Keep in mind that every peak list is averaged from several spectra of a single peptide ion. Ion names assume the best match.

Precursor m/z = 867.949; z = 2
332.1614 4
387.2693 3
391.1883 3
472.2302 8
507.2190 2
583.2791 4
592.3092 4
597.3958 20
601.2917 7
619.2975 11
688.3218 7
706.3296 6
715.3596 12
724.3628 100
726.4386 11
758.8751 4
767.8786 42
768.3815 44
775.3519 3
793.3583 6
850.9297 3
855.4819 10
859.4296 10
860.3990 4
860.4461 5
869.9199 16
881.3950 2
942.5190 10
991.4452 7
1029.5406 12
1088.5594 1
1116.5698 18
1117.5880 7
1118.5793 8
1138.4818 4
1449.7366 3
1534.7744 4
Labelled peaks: 387.2693 [y3], 472.2302 [b5], 597.3958 [y5], 601.2917 [b6-18], 619.2975 [b6], 688.3218 [b7-18], 706.3296 [b7], 715.3596 [y13-18^2], 724.3628 [y13^2], 726.4386 [y6], 758.8751 [y14-18^2], 767.8786 [y14^2], 768.3815 [y14^2+i], 775.3519 [b8-18], 793.3583 [b8], 855.4819 [y7], 859.4296 [prec-17^2], 942.5190 [y8], 1029.5406 [y9], 1116.5698 [y10], 1117.5880 [y10+i], 1118.5793 [y10+2i], 1138.4818 [b11]
Top candidate: SLSPSFSSSEEPLLVR
Confidence: 99%
PTMs: none
Molecular formula: C76H123N19O27
Backbone bonds with an ion: 10 of 15
Residues whose order the peaks leave open: S1-L2, P4-S5, P12-L13, L14-R16

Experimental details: Taxonomy: Zea mays. Acquired with CID fragmentation.